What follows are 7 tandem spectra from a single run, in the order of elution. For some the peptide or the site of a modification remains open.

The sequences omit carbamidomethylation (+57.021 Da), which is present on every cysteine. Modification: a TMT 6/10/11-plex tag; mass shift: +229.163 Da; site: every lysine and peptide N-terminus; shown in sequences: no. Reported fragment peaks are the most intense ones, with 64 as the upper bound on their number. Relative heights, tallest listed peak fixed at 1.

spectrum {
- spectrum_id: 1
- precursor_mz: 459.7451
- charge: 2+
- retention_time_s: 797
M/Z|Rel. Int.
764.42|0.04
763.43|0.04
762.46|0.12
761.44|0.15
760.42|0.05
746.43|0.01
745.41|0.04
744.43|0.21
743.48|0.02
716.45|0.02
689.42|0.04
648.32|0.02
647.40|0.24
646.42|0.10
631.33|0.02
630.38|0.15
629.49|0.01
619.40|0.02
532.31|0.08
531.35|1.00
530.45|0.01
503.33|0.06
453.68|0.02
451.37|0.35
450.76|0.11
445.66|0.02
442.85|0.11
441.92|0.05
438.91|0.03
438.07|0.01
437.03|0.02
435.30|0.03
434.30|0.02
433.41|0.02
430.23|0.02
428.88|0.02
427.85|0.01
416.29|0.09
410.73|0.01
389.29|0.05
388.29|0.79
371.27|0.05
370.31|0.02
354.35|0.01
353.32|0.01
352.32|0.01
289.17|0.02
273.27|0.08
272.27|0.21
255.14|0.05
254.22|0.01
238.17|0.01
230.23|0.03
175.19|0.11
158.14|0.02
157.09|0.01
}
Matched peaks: none
First choice: unidentified
Neutral mass: 917.476 Da

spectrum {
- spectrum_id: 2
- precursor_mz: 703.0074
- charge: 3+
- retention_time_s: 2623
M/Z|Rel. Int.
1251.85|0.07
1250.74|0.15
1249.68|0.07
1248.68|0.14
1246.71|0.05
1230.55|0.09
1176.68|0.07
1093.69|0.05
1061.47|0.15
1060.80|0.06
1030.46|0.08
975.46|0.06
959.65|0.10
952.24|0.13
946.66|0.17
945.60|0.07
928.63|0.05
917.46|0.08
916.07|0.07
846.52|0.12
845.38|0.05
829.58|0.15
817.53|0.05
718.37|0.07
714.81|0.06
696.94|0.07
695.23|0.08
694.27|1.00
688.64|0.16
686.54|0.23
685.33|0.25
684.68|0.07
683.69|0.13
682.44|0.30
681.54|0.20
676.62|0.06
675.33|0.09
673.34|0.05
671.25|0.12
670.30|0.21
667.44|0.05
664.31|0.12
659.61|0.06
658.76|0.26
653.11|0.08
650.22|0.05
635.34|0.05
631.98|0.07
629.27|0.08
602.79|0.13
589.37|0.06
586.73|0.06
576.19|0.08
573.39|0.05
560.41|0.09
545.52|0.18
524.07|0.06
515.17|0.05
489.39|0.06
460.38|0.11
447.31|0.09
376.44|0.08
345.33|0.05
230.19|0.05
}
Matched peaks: none
First choice: no reliable match
Neutral mass: 2106.000 Da

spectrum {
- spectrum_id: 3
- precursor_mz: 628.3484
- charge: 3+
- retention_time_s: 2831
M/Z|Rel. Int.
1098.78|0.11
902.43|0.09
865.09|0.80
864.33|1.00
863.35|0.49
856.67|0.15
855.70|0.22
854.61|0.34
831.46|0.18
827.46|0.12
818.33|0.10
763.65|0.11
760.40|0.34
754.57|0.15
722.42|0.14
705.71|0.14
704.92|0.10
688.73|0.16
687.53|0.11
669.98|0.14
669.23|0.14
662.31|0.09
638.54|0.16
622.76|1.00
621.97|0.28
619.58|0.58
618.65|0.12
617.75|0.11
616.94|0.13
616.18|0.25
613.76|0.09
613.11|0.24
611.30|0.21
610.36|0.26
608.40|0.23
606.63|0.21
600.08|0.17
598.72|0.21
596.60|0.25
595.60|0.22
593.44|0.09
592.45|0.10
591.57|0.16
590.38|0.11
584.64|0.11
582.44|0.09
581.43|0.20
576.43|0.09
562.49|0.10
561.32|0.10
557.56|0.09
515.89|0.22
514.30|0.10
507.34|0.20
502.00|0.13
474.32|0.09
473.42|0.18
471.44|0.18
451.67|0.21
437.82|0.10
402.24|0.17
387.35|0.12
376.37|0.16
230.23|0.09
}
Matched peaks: {"376.37": "y1", "507.34": "y2", "608.40": "y3", "722.42": "y4", "387.35": "b3²⁺", "902.43": "b4", "515.89": "b5²⁺", "581.43": "b6²⁺", "638.54": "b7²⁺", "754.57": "b9²⁺", "590.38": "y3-H2O", "622.76": "parent-H2O³⁺"}
First choice: GKEEQMNTMK, good, 90%
Molecular formula: C71[13C]12H142N17[15N]3O24S2; Theoretical neutral mass: 1882.0261 Da; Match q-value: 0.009; Protein: Kinectin (KTN1, Q86UP2); Neutral mass: 1882.023 Da

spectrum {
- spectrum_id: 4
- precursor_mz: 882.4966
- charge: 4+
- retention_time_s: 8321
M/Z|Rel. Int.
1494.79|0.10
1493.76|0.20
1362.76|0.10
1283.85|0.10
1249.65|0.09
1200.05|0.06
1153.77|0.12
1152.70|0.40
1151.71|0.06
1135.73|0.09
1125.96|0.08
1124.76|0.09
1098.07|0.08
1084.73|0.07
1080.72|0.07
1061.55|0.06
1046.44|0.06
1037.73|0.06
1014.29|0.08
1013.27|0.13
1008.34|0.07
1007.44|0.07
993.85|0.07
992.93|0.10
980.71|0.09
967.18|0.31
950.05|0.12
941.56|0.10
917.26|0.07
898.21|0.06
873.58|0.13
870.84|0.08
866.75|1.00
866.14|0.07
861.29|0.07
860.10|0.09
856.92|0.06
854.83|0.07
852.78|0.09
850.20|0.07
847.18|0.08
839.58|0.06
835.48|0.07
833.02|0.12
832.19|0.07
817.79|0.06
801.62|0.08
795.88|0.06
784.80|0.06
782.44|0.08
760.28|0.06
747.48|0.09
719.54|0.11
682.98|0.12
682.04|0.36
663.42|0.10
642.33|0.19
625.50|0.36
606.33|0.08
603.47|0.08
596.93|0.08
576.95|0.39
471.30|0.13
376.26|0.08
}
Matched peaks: none
First choice: unassigned
Neutral mass: 3525.957 Da

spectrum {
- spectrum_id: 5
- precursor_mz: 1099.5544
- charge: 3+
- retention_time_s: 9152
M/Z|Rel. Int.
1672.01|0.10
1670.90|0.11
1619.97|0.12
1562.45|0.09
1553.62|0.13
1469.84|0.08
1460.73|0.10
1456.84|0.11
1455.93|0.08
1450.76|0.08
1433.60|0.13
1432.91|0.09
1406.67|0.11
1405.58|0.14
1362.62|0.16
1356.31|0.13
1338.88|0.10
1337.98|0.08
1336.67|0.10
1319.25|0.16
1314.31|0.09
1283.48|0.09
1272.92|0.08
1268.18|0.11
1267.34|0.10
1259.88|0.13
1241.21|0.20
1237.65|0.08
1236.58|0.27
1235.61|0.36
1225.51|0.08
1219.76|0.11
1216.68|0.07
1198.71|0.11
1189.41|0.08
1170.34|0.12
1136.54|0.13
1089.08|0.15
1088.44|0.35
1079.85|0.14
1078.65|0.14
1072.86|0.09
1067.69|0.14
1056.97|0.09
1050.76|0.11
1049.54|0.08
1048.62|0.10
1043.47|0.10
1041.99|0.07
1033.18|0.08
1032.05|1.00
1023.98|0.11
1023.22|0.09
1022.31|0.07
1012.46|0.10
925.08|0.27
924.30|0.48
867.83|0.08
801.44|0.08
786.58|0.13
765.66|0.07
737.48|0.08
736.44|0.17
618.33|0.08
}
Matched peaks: {"1235.61": "y10", "618.33": "y10²⁺", "1336.67": "y11", "1450.76": "y12", "1460.73": "y25²⁺", "1048.62": "b7", "1619.97": "b12", "867.83": "b13²⁺", "924.30": "b14²⁺", "1067.69": "y18-H2O²⁺", "736.44": "y6 or b4", "1049.54": "b7 isotope", "1236.58": "y10 isotope"}
First choice: FLDMPQSPLFTLNLNTPESWM[Oxidation]VESVR, good, 85%
Molecular formula: C146[13C]4H231N34[15N]O44S2; Theoretical neutral mass: 3295.6460 Da; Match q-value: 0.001; Protein: UDP-glucose:glycoprotein glucosyltransferase 1 (UGGT1, Q9NYU2); Neutral mass: 3295.641 Da

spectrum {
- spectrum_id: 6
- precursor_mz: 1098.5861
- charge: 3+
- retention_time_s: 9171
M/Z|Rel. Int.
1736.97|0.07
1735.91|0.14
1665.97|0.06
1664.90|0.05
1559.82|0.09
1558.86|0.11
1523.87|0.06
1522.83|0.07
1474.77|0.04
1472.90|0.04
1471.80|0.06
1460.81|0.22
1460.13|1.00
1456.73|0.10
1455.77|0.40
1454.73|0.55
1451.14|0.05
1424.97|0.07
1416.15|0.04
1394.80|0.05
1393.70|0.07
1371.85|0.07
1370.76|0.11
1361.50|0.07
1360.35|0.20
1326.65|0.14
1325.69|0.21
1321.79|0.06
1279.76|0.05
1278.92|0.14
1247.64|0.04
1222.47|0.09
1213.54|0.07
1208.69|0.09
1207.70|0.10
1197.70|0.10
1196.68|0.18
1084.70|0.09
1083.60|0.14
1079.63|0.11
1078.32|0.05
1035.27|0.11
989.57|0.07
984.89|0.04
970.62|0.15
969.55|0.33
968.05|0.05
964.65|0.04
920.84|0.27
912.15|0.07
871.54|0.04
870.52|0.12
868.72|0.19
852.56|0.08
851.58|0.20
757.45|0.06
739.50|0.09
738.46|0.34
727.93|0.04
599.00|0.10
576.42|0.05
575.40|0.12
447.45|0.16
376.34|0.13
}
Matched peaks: {"376.34": "y1", "447.45": "y2", "575.40": "y3", "738.46": "y4", "851.58": "y5", "964.65": "y6", "1079.63": "y7", "1207.70": "y8", "1370.76": "y9", "1471.80": "y10", "1558.86": "y11", "920.84": "y14²⁺", "757.45": "b5", "870.52": "b6", "969.55": "b7", "1083.60": "b8", "1196.68": "b9", "599.00": "b9²⁺", "1325.69": "b10", "1454.73": "b11", "1664.90": "b13", "1735.91": "b14", "868.72": "b14²⁺", "1222.47": "b20²⁺", "1278.92": "b21²⁺", "1360.35": "b22²⁺", "1460.13": "b24²⁺", "1035.27": "b17-H2O²⁺", "576.42": "y3 isotope", "739.50": "y4 isotope", "852.56": "y5 isotope", "871.54": "b6 isotope", "970.62": "b7 isotope", "1084.70": "b8 isotope", "1197.70": "b9 isotope", "1326.65": "b10 isotope", "1371.85": "y9 isotope", "1455.77": "b11 isotope", "1472.90": "y10 isotope", "1559.82": "y11 isotope", "1665.97": "b13 isotope", "1736.97": "b14 isotope"}
First choice: NPNAMLVNLEEPLASTYQDILYQAK, firm, 99%
Molecular formula: C142[13C]8H239N33[15N]2O45S; Theoretical neutral mass: 3292.7419 Da; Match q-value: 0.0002; Protein: Ras GTPase-activating-like protein IQGAP1 (IQGAP1, P46940); Neutral mass: 3292.736 Da

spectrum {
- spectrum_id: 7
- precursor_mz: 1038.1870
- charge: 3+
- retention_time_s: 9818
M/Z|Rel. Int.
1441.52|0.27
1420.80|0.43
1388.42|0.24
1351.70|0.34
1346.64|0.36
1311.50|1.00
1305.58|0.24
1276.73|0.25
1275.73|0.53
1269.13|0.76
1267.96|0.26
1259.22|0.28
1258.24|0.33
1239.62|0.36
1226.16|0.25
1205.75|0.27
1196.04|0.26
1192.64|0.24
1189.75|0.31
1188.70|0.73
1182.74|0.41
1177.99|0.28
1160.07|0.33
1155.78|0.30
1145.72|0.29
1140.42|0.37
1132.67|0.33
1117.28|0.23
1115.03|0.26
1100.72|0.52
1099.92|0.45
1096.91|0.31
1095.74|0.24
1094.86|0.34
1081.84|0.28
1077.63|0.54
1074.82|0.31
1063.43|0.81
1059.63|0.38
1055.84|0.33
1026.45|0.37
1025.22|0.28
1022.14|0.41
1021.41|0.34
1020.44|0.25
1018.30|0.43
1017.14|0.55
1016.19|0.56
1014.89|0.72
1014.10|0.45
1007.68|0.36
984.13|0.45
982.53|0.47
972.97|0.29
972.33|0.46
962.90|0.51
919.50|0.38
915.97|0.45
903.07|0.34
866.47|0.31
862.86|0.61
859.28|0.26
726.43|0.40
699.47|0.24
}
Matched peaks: {"1188.70": "y11", "1275.73": "y12", "1196.04": "y22²⁺", "1140.42": "b8", "699.47": "b10²⁺", "862.86": "b13²⁺", "919.50": "b14²⁺", "962.90": "b15²⁺", "1441.52": "b24²⁺", "1189.75": "y11 isotope", "1276.73": "y12 isotope"}
First choice: M[Oxidation]EDTDFVGWALDVLSPNLISTSMLGR, tentative, 60%
Neutral mass: 3111.539 Da

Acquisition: Taxonomy: Homo sapiens. The peptides result from digestion with trypsin. Instrument and fragmentation method: Orbitrap Fusion Lumos, CID. Expect fragment mass errors of up to 0.5 m/z.